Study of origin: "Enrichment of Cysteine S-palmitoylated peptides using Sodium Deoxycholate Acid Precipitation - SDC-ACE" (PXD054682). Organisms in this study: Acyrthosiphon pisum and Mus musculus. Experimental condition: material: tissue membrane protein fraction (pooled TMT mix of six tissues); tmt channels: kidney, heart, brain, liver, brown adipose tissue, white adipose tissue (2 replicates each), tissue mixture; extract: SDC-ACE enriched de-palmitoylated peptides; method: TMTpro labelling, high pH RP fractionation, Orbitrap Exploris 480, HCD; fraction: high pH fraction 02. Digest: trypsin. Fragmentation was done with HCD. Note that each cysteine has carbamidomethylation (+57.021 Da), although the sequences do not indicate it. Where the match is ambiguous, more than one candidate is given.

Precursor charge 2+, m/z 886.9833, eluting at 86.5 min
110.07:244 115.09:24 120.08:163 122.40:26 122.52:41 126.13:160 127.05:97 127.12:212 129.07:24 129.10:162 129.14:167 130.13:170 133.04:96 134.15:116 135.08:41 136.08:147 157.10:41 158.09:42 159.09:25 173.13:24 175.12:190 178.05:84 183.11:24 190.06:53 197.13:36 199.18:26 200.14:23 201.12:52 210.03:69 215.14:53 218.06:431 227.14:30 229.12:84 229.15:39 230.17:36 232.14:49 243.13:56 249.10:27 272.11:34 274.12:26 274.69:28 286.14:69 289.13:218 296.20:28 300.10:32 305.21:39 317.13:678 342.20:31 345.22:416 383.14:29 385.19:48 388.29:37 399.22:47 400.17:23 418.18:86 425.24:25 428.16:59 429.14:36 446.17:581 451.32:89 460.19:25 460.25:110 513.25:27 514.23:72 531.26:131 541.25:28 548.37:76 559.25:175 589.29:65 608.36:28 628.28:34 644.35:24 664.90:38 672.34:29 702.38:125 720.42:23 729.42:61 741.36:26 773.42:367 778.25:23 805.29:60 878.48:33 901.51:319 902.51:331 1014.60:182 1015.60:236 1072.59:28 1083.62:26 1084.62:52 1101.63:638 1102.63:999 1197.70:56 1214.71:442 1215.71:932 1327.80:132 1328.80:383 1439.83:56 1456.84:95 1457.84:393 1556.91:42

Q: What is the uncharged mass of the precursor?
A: Take the m/z, subtract 1.00728, multiply what remains by 2, and you get 1771.952 Da.

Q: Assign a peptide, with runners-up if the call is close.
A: CGVEIISLKALEDLGR (prob. 0.99)

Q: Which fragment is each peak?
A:
  129.10 int. GV-CO
  133.04 a1
  157.10 int. GV
  158.09 y1-NH3
  173.13 int. IS-CO
  175.12 y1
  183.11 int. IS-H2O
  190.06 a2
  200.14 int. KA
  201.12 int. IS
  215.14 int. EI-CO
  218.06 b2
  229.12 int. VE
  232.14 y2
  243.13 int. EI
  286.14 int. GVE
  289.13 a3
  317.13 b3
  342.20 int. VEI
  345.22 y3
  399.22 int. GVEI
  418.18 a4
  428.16 b4-H2O
  446.17 b4
  460.25 y4
  531.26 a5
  541.25 b5-H2O
  559.25 b5
  589.29 y5
  644.35 a6
  672.34 b6
  702.38 y6
  741.36 b7-H2O
  773.42 y7
  901.51 y8
  902.51 y8 isotope
  1014.60 y9
  1083.62 y10-H2O
  1101.63 y10
  1214.71 y11
  1327.80 y12
  1456.84 y13